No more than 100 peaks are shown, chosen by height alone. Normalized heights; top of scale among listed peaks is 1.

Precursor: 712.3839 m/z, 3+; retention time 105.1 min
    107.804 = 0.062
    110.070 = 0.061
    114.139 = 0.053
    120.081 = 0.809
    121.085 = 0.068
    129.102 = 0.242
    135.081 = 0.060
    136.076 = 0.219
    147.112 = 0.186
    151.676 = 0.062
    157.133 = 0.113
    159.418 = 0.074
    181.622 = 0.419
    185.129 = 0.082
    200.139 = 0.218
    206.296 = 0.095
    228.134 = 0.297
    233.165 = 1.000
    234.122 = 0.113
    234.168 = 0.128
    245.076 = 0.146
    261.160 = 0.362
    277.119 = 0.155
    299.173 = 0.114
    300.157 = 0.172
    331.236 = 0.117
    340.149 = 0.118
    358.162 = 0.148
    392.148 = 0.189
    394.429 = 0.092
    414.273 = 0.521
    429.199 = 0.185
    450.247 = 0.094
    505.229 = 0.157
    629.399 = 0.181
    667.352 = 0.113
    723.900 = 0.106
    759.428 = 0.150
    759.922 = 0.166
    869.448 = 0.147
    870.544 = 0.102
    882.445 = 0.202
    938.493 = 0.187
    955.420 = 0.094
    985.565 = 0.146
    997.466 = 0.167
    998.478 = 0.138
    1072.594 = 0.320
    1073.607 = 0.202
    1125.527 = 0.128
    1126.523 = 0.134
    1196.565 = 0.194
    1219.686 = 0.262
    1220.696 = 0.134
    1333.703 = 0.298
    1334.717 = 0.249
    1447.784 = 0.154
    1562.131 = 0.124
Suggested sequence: LFEDLAINFSDLQSKPGLK
P(correct): 99%
Lower-ranked matches: none
Mods: none; Bond coverage: 13 of 18; Residues whose order the peaks leave open: L1-F2, E3-D4, L12-Q13, S14-K15, P16-G17
Fragment annotation:
147.11  y1
414.27  y4
629.40  y6
870.54  y8
985.57  y9
1072.59  y10
1219.69  y11
1333.70  y12
667.35  y12^2
723.90  y13^2
759.43  y14^2
261.16  b2
505.23  b4
938.49  b17^2
129.10  y1-18
233.17  a2
157.13  LA-28 internal
185.13  LA internal
200.14  IN-28 internal
228.13  IN internal
245.08  ED internal
277.12  FE internal
299.17  AIN internal
300.16  DLA internal
340.15  EDL-18 internal
358.16  EDL internal
392.15  FED internal
429.20  EDLA internal
120.08  immonium F
121.09  immonium F isotope
234.17  a2 isotope
1220.70  y11 isotope
1334.72  y12 isotope

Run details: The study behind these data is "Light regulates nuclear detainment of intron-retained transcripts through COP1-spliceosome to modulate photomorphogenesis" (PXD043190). The biological material was derived from Arabidopsis thaliana. Sample details: genotype: DCS3 overexpression (HA tag); treatment: immunoprecipitation bait DCS3 (HA tag). Digestion was done with trypsin. Setup: Orbitrap Fusion, HCD.